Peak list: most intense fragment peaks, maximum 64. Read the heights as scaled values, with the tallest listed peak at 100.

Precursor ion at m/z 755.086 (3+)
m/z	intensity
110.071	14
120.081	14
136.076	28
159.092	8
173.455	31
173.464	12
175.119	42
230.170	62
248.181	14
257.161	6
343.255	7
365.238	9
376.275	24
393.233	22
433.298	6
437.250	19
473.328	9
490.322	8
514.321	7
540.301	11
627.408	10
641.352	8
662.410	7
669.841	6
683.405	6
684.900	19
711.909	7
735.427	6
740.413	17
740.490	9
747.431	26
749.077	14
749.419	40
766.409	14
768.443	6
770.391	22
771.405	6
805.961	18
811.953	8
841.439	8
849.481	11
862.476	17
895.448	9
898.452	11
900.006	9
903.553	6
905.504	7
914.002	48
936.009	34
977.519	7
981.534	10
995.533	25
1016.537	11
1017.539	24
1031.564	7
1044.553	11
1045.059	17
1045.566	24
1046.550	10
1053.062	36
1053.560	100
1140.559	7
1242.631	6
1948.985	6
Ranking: {"[TMT6plex]-YFTEAGLK[TMT6plex]ELSEYVR": 0.99}
Modifications: a TMT 6/10/11-plex tag on the N-terminus and a TMT 6/10/11-plex tag on K8
Chemical formula: C99[13C]8H165N21[15N]2O30
Intensity explained: 58%
Bonds covered: 13 of 14
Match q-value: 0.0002
From protein: eIF5-mimic protein 2 (BZW1, Q7L1Q6)
Location: 232-246
Measured neutral mass: 2262.236 Da
Order taken from the database: L7-K8
Fragment annotation: 120.081 F immonium, 136.076 Y immonium, 175.119 y1, 230.170 intact tag, 257.161 y2-NH3, 365.238 a1, 393.233 b1, 437.250 y3, 540.301 b2, 641.352 b3, 683.405 y9^2+, 684.900 b8^2+, 711.909 y10^2+, 740.413 b9-H2O^2+, 747.431 y11^2+, 749.077 parent-H2O^3+, 749.419 b9^2+, 766.409 y6, 770.391 b4, 805.961 b10^2+, 811.953 y12^2+, 841.439 b5, 849.481 b11^2+, 862.476 y13^2+, 895.448 y7, 898.452 b6, 914.002 b12^2+, 936.009 y14^2+, 995.533 b13^2+, 1045.059 b14^2+, 1045.566 b14^2+ isotope

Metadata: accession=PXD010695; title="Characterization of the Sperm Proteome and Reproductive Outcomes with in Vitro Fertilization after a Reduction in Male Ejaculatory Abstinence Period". The sample originates from Homo sapiens. The sample: material: sperm from semen; clinical group: normal. The digest was prepared with trypsin. Instrument used: Orbitrap Fusion. Fragmentation used: HCD.